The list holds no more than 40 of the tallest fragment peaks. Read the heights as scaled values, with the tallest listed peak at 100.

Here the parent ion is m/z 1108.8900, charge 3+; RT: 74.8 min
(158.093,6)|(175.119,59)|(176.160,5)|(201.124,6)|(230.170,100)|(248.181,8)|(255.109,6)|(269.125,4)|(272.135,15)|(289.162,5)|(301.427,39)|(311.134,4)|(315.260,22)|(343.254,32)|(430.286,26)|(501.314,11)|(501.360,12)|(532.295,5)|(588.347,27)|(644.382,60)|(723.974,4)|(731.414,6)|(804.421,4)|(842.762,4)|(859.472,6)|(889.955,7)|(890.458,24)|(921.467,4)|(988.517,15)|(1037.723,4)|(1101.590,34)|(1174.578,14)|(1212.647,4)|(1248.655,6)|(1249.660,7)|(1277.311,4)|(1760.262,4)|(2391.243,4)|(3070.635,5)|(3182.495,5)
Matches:
  [TMT6plex]-LSVDSQEADSGLDSGTERFPSISESLVNR (99%)
PTMs: a TMT 6/10/11-plex tag on the N-terminus | Formula: C136[13C]4H227N38[15N]O54 | Monoisotopic mass: 3323.6320 Da | Matched intensity: 78% | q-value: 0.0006 | Precursor neutral mass: 3323.648 Da | Order not fixed by the main ion series: V3-D4, A8-D9, S10-D13, S14-R18, P20-I22, S23-E24, L26-V27
Peak assignments: 175.119 = y1 +R; 289.162 = y2 +N; 501.314 = y4 +LV; 588.347 = y5 +S; 804.421 = y7 +SE; 1101.590 = y10 +PSI; 1248.655 = y11 +F; 889.955 = y16++; 343.254 = b1 +[TMT6plex]-L; 430.286 = b2 +S; 644.382 = b4 +VD; 731.414 = b5 +S; 859.472 = b6 +Q; 988.517 = b7 +E; 1174.578 = b9 +AD; 158.093 = y1-NH3; 272.135 = y2-NH3; 315.260 = a1; 501.360 = a3; 201.124 = internal SI; 230.170 = tag ion; 1249.660 = y11 13C

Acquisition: The sample comes from Mus musculus. Sample conditions: run type: fraction series; material: hippocampus; time: 12 months of age; extract: RIPA-insoluble fraction (8 M urea, 2% SDS); tmt mix: wild type and N40K transgenic; fraction: 36. Enzymatic digestion was performed using trypsin. Acquisition details: instrument Q Exactive HF, fragmentation HCD.